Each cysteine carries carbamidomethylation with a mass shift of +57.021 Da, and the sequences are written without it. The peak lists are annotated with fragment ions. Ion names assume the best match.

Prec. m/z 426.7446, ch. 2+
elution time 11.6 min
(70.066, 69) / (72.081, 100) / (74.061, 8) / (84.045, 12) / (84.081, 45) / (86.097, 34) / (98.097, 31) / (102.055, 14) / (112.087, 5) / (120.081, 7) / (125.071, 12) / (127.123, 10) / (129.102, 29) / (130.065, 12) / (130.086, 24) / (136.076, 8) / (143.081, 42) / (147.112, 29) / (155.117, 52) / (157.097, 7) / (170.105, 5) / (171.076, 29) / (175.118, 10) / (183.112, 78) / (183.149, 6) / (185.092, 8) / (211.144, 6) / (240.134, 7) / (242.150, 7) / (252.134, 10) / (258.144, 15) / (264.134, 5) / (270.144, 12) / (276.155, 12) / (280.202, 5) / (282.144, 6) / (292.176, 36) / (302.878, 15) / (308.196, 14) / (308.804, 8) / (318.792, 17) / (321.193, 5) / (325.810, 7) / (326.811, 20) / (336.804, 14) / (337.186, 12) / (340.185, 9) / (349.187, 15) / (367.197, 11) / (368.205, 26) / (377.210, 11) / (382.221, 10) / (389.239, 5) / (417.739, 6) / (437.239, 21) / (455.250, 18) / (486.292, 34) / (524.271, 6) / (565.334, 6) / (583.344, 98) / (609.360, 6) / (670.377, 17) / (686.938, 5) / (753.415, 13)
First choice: none found
Measured neutral mass: 851.475 Da

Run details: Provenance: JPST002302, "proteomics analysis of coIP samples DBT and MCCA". The sample derives from Mus musculus. The enzyme used for digestion was trypsin. Fragmentation: HCD; instrument: Q Exactive.